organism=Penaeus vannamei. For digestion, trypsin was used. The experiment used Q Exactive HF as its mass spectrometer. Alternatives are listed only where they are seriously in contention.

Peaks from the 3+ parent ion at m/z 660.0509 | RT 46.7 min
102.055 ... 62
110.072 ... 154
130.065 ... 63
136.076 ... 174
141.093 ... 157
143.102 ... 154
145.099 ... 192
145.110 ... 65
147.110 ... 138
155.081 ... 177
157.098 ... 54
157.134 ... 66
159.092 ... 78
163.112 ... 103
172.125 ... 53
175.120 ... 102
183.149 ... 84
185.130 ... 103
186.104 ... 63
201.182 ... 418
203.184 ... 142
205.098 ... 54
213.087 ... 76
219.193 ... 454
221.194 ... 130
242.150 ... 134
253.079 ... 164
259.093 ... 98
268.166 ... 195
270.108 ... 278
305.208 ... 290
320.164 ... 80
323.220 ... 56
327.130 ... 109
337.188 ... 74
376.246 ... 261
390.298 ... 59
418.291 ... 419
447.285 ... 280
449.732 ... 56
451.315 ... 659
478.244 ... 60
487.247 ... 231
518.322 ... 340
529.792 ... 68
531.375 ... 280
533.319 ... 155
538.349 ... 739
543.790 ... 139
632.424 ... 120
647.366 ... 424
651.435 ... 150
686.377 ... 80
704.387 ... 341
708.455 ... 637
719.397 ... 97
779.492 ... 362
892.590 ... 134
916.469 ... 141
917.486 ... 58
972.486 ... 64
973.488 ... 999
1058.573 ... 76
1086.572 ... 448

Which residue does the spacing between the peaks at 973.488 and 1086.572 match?
Gap of 113.084 observed, consistent with residue mass 113.084 for leucine or isoleucine (L/I).

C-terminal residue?
Lysine (K)

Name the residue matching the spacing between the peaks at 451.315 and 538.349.
The step is 87.034; serine (S) has residue mass 87.032 and matches it.

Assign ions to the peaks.
451.315: y1, 538.349: y2, 651.435: y3, 708.455: y4, 779.492: y5, 376.246: b1, 447.285: b2, 518.322: b3, 647.366: b4, 704.387: b5, 916.469: b7, 973.488: b8, 1086.572: b9, 686.377: b5-H2O, 1058.573: a9, 155.081: GP internal, 157.134: LA-CO internal, 185.130: LA internal, 213.087: PD internal, 242.150: LAG internal, 270.108: GPD internal, 327.130: GPDG internal, 102.055: E immonium

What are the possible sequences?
{"[iTRAQ8plex]-AAAEGPDGILAGLSK[iTRAQ8plex]": "99%"}

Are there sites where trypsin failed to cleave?
No missed cleavages.

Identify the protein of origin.
3-hydroxyisobutyrate dehydrogenase (C7M84_024919, A0A3R7PT78), residues 106 to 120.

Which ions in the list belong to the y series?
y1, y2, y3, y4 and y5.

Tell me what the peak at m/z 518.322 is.
The annotation at m/z 518.322 is b3, which stands for the first 3 residues (AAA), charge 1+.